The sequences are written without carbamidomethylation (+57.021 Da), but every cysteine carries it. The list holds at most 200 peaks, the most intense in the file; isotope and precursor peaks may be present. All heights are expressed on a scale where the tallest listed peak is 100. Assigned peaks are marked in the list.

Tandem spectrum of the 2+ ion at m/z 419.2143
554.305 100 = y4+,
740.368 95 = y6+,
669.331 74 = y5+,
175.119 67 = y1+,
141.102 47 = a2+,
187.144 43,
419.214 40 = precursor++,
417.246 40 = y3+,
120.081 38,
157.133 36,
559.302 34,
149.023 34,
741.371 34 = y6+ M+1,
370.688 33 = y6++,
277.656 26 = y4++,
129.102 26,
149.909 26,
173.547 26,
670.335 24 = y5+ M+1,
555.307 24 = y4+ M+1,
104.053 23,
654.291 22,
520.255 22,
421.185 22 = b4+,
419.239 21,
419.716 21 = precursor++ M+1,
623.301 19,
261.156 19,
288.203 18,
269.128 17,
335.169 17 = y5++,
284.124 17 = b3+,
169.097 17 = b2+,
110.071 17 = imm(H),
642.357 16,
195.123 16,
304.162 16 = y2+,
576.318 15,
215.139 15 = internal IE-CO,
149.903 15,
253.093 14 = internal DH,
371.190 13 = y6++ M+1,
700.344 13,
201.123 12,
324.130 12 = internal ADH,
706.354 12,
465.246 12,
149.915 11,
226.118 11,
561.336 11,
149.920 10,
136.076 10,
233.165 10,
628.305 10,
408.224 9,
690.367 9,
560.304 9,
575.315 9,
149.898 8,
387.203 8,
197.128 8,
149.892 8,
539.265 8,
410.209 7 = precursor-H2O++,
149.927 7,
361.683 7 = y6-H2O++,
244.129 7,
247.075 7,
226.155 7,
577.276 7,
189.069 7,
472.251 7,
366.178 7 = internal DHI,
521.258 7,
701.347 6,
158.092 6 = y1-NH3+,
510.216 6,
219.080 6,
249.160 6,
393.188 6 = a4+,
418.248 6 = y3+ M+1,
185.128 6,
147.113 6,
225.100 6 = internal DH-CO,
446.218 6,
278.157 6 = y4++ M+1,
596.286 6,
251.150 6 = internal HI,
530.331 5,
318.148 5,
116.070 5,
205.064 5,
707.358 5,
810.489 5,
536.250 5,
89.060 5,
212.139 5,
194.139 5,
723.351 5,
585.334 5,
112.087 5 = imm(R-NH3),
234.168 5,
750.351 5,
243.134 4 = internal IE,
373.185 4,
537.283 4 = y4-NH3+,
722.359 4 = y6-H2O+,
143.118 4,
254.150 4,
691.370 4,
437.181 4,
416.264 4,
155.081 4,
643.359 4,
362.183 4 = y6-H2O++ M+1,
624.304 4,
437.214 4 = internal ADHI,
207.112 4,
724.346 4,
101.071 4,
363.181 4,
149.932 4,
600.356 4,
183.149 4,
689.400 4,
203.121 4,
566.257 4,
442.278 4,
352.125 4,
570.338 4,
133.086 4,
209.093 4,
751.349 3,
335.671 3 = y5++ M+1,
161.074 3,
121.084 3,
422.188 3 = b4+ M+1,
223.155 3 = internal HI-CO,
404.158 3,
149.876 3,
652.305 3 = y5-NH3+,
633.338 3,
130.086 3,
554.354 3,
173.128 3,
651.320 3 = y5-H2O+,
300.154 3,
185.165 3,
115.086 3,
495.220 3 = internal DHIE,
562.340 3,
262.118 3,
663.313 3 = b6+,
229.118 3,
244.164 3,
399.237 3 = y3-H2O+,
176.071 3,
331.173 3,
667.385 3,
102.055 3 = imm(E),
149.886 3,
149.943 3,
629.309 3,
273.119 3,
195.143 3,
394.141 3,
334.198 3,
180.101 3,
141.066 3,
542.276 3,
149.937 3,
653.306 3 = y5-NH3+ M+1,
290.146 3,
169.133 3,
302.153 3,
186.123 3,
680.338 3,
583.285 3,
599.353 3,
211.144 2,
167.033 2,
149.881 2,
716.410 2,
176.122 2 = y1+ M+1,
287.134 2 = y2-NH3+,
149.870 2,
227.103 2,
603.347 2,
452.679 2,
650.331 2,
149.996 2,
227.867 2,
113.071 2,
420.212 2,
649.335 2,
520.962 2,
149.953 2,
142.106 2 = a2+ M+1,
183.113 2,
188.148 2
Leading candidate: PADHIER
Est. probability: 99%
Theoretical neutral mass: 836.4141 Da | Matched intensity: 45% | Bond coverage: 6 of 6 | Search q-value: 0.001 | Protein match: Cis-aconitate decarboxylase (Acod1, P54987) | Position in protein: 303-309 | Observed mass: 836.414 Da | Peptide ends: one end was not made by the enzyme

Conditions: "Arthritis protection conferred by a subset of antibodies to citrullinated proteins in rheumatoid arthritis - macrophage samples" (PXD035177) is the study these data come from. Taxonomy: Mus musculus. Experimental condition: material: macrophage protein extract; treatment: LPS stimulation overnight; dose: 500 ng/ml LPS; extract: immunoprecipitation with biotinylated monoclonal antibody. Proteolysis: trypsin. Peptides were fragmented with HCD and the spectra were recorded on Orbitrap Fusion Lumos.